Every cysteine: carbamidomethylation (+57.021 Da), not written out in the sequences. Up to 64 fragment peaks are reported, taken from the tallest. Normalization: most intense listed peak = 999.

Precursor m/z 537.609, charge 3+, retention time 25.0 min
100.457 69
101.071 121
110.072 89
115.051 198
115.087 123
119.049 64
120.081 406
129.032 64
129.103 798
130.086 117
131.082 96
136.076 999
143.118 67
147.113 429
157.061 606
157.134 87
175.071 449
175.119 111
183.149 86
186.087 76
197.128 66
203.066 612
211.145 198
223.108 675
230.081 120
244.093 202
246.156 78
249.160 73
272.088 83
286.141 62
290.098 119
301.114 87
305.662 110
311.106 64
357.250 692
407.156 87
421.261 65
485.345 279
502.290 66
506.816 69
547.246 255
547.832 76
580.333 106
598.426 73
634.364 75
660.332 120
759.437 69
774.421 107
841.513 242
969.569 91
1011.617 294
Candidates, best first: {"SDSYM(ox)GLDQIKPLK": "99%"}
Modified residues: oxidation on M5; Formula: C70H115N17O24S; Explained intensity: 58%; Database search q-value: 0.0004; Protein: Translocation protein SEC63 homolog (Sec63, Q8VHE0); Location: 700-713; Taxon: Mus musculus
Explained peaks:
* 101.07 = immonium Q
* 129.10 = y1-H2O
* 130.09 = y1-NH3
* 136.08 = immonium Y
* 147.11 = y1
* 175.07 = a2
* 183.15 = internal-PL-CO
* 203.07 = b2
* 211.15 = internal-PL
* 244.09 = internal-DQ
* 272.09 = b3-H2O
* 286.14 = internal-GLD
* 290.10 = b3
* 311.11 = internal-YM(ox)
* 357.25 = y3
* 421.26 = y7++
* 485.35 = y4
* 598.43 = y5
* 841.51 = y7
* 1011.62 = y9

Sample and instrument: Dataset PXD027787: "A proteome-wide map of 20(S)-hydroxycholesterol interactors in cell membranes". The sample is from Mus musculus. Sample details: strain: NIH3T3; material: cell lysate; extract: biotinylated 20(S)-hydroxycholesterol probe pulldown. Proteins were subjected to digestion with trypsin. The experiment used HCD for fragmentation.